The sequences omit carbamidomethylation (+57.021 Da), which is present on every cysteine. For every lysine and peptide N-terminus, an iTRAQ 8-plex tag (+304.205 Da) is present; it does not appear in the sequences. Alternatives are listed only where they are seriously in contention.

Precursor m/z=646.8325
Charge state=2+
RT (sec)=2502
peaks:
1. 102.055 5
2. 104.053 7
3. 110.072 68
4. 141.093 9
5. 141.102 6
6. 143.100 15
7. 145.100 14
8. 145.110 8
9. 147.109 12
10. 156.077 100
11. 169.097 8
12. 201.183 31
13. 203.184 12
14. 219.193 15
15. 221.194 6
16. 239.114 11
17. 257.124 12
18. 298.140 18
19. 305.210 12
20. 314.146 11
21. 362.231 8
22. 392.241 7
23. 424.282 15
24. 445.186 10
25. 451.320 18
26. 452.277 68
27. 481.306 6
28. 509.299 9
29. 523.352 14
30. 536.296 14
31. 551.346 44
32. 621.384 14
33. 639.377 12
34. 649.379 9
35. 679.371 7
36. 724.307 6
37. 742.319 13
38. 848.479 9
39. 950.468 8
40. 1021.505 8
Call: FVPAEMGTH
Confidence in the match: high, 99%
Modifications: only the fixed ones; Elemental formula: C51[13C]7H89N14[15N]O16S; Theoretical neutral mass: 1291.6538 Da; Precursor error: -2.6 ppm; Bond coverage: 6 of 8; From protein: Filamin-A (FLNA, P21333); Organism: Homo sapiens; Measured neutral mass: 1291.650 Da; Termini: one end was not made by the enzyme
Peaks accounted for: y1 = 156.08 | b1 = 452.28 | imm(H) = 110.07 | b2 = 551.35 | int PAE = 298.14 | a1 = 424.28 | a2 = 523.35 | y7 = 742.32 | y2 = 257.12 | y2-H2O = 239.11 | y3 = 314.15 | y4 = 445.19 | b5 = 848.48 | int PA = 169.10 | imm(M) = 104.05 | int PA-CO = 141.10 | y7-H2O = 724.31 | imm(E) = 102.06

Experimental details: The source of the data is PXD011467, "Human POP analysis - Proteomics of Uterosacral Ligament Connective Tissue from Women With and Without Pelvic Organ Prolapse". This one is from Homo sapiens. Sample details: material: uterosacral ligament connective tissue. Cleavage enzyme: trypsin. The spectra were recorded on Q Exactive.